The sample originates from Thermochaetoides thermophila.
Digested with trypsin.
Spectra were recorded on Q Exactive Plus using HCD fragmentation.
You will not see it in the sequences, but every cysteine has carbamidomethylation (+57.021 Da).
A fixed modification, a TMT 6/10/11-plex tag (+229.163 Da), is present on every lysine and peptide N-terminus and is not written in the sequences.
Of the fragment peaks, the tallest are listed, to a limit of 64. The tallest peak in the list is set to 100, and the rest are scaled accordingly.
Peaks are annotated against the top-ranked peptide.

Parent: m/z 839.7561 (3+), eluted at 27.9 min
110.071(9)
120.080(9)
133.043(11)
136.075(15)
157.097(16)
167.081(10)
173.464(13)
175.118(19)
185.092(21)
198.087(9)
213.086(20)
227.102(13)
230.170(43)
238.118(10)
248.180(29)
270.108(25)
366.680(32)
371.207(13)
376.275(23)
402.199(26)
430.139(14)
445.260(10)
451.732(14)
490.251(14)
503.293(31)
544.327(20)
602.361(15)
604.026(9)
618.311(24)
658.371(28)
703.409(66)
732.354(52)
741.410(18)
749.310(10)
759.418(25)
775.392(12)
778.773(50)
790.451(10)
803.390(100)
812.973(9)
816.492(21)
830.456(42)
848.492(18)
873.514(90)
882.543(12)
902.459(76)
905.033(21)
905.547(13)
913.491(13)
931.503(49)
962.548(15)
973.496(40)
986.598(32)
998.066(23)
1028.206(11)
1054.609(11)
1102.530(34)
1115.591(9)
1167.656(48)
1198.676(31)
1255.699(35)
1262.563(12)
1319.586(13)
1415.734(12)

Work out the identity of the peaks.
- 175.118: y1 +R
- 503.293: y5
- 602.361: y6 +V
- 703.409: y7 +T
- 816.492: y8 +I
- 873.514: y9 +G
- 986.598: y10 +L
- 1198.676: y12 +PD
- 1255.699: y13 +G
- 1415.734: y14 +C
- 490.251: b2 +EM
- 618.311: b3 +Q
- 732.354: b4 +N
- 803.390: b5 +A
- 902.459: b6 +V
- 973.496: b7 +A
- 1102.530: b8 +E
- 1262.563: b9 +C
- 1319.586: b10 +G
- 775.392: a5
- 157.097: int VG
- 185.092: int PD-CO
- 213.086: int PD
- 270.108: int GPD
- 430.139: int CGPD
- 133.043: Imm-C(cam)
- 230.170: tag ion

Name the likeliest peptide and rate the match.
EMQNAVAECGPDLGITVGSLAR
Confidence: firm, 99%
Other candidates: n/a

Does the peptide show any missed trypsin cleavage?
There are none.

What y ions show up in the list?
y1, y5, y6, y7, y8, y9, y10, y12, y13 and y14.

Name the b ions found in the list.
b2, b3, b4, b5, b6, b7, b8, b9 and b10.

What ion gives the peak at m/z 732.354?
That's b4 at m/z 732.354, in other words the first 4 residues (EMQN), charge 1+.